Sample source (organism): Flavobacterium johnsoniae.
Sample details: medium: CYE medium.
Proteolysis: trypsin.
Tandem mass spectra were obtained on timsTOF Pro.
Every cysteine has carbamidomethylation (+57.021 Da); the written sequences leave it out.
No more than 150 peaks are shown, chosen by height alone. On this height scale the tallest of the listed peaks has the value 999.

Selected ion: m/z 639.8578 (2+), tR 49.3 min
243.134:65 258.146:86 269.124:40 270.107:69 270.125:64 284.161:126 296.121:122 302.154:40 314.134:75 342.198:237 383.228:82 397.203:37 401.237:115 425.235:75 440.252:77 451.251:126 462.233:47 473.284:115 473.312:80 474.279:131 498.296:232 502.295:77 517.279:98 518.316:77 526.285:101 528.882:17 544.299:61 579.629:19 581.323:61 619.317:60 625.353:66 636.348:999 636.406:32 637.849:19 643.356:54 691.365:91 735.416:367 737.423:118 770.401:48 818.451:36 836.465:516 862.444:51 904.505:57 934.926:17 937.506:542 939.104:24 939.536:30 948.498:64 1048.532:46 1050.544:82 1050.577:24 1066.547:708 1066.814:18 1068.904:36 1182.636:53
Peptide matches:
#1 VLETTVYGLQR	0.99
Precursor error: +2.4 ppm
Intensity explained: 61%
Bonds covered: 6 of 10
From protein: Histidine kinase-, DNA gyrase B-, and HSP90-like ATPase (Fjoh_3010, A5FFI5)
Protein positions: 296-306
Organism: Flavobacterium johnsoniae
Precursor neutral mass: 1277.701 Da
Ions assigned:
243.134	int(LE)
342.198	b3
425.235	b4-H2O
462.233	int(YGLQ)
473.284	y4
526.285	b5-H2O
544.299	b5
581.323	y10-H2O^2
619.317	y5-NH3
625.353	b6-H2O
636.348	y5
735.416	y6
818.451	y7-H2O
836.465	y7
937.506	y8
1048.532	y9-H2O
1066.547	y9